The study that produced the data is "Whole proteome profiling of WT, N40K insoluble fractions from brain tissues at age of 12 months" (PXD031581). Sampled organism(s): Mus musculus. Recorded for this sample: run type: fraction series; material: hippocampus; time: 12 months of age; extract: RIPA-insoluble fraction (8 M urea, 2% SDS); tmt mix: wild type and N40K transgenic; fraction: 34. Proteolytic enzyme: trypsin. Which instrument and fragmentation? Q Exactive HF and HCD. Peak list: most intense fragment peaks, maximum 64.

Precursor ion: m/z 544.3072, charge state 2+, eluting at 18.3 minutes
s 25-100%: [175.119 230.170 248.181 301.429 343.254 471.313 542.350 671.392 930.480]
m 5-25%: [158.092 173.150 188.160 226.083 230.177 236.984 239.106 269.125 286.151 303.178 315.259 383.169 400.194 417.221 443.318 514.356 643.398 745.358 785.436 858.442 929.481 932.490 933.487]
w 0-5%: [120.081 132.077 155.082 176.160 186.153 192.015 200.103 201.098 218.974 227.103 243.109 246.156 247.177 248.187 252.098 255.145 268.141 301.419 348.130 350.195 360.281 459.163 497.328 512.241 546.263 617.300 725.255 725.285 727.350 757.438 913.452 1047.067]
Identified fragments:
175.119,y1
303.178,y2
417.221,y3
546.263,y4
617.300,y5
745.358,y6
343.254,b1
471.313,b2
542.350,b3
671.392,b4
785.436,b5
158.092,y1-NH3
286.151,y2-NH3
400.194,y3-NH3
727.350,y6-H2O
315.259,a1
443.318,a2
514.356,a3
643.398,a4
757.438,a5
200.103,int QA
243.109,int NQ
230.170,intact tag
Possible identities:
1. (tmt)-LQAENQR, high
Modifications: a TMT 6/10/11-plex tag on the N-terminus; Formula: C42[13C]4H79N14[15N]O15; Precursor mass error: +1.3 ppm; Backbone bonds with an ion: 6 of 6; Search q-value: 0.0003; Neutral mass: 1086.600 Da; Stretches of unproven order: none